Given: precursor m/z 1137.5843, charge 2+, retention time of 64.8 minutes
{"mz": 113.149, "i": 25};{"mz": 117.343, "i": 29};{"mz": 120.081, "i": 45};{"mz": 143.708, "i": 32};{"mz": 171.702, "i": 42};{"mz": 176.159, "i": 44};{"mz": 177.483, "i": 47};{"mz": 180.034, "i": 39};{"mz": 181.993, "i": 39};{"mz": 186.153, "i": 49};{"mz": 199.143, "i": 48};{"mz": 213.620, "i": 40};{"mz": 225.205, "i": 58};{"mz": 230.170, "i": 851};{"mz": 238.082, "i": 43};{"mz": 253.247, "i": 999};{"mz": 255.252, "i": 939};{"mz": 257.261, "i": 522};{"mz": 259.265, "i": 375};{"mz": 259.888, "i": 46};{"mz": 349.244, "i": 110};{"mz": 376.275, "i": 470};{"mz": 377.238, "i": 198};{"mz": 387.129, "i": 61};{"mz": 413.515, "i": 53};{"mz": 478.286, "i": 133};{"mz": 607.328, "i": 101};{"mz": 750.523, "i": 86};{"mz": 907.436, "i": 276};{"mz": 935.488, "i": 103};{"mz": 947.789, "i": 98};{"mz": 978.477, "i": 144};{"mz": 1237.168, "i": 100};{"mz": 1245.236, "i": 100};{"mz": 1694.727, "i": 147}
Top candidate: [TMT6plex]-FTEQGDALTFESEVDK[TMT6plex]
Reliability: likely
Other possibilities: [TMT6plex]-FTEQGDAITFESEVDK[TMT6plex] - long shot
Observed mass: 2273.154 Da
Ions assigned (first sequence): 230.170 (intact tag); 376.275 (y1); 907.436 (b6); 377.238 (b1); 978.477 (b7); 478.286 (b2); 349.244 (a1); 935.488 (y6); 607.328 (b3); 120.081 (imm(F))

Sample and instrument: This one is from Lathyrus oleraceus subsp. oleraceus. Conditions of this sample: material: seed protein isolate. Cleaved with trypsin. Spectra from Q Exactive.